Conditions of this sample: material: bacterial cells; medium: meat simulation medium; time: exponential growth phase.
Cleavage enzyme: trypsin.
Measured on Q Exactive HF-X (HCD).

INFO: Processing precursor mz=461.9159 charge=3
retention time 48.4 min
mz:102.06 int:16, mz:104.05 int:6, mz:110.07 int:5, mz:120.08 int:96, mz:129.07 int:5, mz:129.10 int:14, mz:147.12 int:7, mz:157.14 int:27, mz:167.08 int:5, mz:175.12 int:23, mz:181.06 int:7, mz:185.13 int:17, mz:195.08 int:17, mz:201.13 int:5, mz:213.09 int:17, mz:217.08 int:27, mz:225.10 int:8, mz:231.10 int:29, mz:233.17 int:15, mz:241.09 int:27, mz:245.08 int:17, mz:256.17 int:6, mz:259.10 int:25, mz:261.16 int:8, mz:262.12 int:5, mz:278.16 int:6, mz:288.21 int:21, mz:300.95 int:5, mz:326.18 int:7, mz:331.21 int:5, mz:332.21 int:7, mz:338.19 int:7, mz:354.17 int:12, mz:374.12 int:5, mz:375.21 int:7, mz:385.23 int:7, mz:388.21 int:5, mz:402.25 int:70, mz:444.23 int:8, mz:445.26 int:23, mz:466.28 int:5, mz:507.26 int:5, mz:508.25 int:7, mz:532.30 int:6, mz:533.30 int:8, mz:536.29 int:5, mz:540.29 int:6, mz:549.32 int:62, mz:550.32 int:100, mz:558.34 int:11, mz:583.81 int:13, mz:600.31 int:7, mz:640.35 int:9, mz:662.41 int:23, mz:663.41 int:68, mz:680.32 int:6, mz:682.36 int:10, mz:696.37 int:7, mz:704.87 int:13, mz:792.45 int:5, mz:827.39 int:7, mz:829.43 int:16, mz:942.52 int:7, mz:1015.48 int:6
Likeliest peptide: LAALADYFKKDE
Confidence: 90%
PTMs: none
Calculated monoisotopic mass: 1382.7082 Da
Precursor error: +12.8 ppm
Matched intensity: 19%
Observed mass: 1382.726 Da
Order not fixed by the main ion series: L1-A2, A5-E12
Labelled peaks: 102.06 E immonium | 120.08 F immonium | 157.14 a2+ | 185.13 b2+ | 245.08 y2-H2O+ | 256.17 b3+ | 508.25 y8++ | 600.31 y10++ | 1015.48 y8+
Probable co-eluting peptide: MKDSAFFINVGR (3+), giving 175.12 y1+ | 331.21 y3+ | 445.26 y4+ | 558.34 y5+ | 680.32 b6+